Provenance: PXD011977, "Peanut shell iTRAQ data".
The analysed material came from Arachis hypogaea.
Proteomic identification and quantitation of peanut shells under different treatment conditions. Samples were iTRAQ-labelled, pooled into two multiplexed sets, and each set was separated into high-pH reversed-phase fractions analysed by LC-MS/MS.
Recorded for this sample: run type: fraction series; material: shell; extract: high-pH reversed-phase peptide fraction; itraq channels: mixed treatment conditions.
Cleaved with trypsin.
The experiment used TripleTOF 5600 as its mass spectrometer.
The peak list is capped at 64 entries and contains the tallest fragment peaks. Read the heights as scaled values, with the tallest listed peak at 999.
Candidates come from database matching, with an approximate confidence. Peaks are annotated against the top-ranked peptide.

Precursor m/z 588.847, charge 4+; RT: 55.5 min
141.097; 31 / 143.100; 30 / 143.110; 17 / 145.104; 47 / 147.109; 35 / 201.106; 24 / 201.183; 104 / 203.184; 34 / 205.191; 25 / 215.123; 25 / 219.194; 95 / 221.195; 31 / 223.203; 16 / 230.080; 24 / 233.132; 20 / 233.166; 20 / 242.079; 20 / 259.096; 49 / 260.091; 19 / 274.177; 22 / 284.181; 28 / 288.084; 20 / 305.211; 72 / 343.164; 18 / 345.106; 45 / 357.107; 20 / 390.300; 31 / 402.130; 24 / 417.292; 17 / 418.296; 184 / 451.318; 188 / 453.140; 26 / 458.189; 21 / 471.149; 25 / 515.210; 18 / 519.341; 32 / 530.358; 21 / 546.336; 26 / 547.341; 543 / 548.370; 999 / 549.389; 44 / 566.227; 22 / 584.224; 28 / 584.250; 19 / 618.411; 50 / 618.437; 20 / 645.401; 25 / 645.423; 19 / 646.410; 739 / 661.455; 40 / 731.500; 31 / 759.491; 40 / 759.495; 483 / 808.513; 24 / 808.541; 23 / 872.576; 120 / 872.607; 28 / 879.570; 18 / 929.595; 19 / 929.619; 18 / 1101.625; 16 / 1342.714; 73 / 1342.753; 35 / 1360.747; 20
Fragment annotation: int. GDD (288.084); tag ion (305.211); int. LGGD (343.164); int. GGDD (345.106); a1 (390.300); b1 (418.296); y1 (451.318); a2 (519.341); y2-H2O (530.358); b2 (547.341); y2 (548.370); a3 (618.411); b3 (646.410); y3 (661.455); a4 (731.500); b4 (759.491); y4 (808.513); b5 (872.576); y5 (879.570); b6 (929.595); b11-H2O (1342.714)
Candidate: [iTRAQ8plex]-IEVLLGGDDGSLAFIPK[iTRAQ8plex] (very strong)
PTMs: an iTRAQ 8-plex tag on the N-terminus and an iTRAQ 8-plex tag on K17
Formula: C94[13C]14H178N24[15N]2O31
Calculated mass: 2351.3562 Da
Matched intensity: 66%
Bond coverage: 11 of 16
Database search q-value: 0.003
Precursor neutral mass: 2351.359 Da
Order taken from the database: G7-L12